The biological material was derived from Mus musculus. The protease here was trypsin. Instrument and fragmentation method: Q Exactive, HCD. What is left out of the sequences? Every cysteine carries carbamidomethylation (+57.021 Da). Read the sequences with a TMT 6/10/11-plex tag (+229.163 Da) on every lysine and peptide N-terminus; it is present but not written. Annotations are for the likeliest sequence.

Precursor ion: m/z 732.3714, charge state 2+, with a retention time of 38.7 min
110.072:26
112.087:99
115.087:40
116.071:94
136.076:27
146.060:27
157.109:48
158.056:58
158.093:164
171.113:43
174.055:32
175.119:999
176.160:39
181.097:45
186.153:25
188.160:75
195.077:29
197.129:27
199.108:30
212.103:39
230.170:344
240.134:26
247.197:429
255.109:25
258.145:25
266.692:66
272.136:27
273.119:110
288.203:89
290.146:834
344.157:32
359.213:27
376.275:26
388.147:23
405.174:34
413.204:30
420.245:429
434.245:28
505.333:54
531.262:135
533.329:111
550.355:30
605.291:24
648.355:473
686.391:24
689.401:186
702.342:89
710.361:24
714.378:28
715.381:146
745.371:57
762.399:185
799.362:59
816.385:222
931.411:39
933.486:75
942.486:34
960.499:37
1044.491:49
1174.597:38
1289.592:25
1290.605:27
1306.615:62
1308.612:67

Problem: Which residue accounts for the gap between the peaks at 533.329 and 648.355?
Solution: The interval measures 115.026 and matches aspartate (D), residue mass 115.027.

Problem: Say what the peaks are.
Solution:
- 112.087: imm R-NH3
- 157.109: y1-H2O
- 158.093: y1-NH3
- 171.113: PT-CO internal
- 175.119: y1
- 181.097: PT-H2O internal
- 199.108: PT internal
- 212.103: NP internal
- 230.170: whole tag
- 272.136: y2-H2O
- 273.119: y2-NH3
- 290.146: y2
- 388.147: y3-NH3
- 405.174: y3
- 413.204: PTVD internal
- 420.245: b1
- 505.333: a2
- 533.329: b2
- 605.291: y5
- 648.355: b3
- 702.342: y6
- 745.371: b4-NH3
- 762.399: b4
- 799.362: y7-NH3
- 816.385: y7
- 931.411: y8
- 942.486: b6-H2O
- 960.499: b6
- 1044.491: y9
- 1174.597: b8

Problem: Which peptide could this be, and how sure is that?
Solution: W[+3.9949]IDNPTVDDR [fairly high]

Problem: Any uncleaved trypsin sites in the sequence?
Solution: No, none.

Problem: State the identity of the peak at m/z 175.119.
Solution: The ion y1 accounts for m/z 175.119: the last residue (R), charge 1+.

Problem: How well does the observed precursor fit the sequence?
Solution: Calculated m/z: 732.3700; error: +1.9 ppm.

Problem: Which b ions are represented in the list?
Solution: b1, b2, b3, b4, b6 and b8.